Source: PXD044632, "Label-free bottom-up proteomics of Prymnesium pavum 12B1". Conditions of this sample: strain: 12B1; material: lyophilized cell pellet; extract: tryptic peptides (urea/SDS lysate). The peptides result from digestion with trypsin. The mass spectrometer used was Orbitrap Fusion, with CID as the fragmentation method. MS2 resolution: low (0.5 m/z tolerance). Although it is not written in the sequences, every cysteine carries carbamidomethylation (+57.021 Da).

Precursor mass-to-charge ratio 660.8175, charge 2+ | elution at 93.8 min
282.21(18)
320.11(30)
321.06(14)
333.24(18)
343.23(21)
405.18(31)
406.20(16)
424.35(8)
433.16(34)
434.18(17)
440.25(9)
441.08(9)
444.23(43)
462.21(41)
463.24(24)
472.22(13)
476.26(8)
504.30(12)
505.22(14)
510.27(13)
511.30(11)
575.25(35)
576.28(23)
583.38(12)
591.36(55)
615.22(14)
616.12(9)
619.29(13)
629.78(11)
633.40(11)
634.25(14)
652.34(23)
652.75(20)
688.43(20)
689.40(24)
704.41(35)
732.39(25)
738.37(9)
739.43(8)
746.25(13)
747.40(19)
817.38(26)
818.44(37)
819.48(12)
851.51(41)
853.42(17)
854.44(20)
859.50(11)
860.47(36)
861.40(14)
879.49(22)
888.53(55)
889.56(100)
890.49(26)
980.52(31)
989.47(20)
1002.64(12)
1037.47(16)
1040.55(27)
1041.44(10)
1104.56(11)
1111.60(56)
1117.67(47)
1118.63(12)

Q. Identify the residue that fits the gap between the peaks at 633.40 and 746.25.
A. The spacing of 112.85 matches leucine or isoleucine (L/I), whose residue mass is 113.08.

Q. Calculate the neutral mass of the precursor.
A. Using (m/z − 1.00728) × 2, the mass is 1319.620 Da.

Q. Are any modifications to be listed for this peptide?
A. Yes. The peptide carries the following: oxidation on M2.

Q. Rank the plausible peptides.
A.
- GM(ox)DIAELIEDAK - almost certain

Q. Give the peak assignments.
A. 888.53 [y8]; 462.21 [y4]; 575.25 [y5]; 433.16 [b4]; 405.18 [a4]; 320.11 [b3]; 817.38 [y7]; 688.43 [y6]; 333.24 [y3]; 615.22 [b6-H2O]; 746.25 [b7]; 504.30 [b5]; 859.50 [b8]; 633.40 [b6]; 476.26 [a5]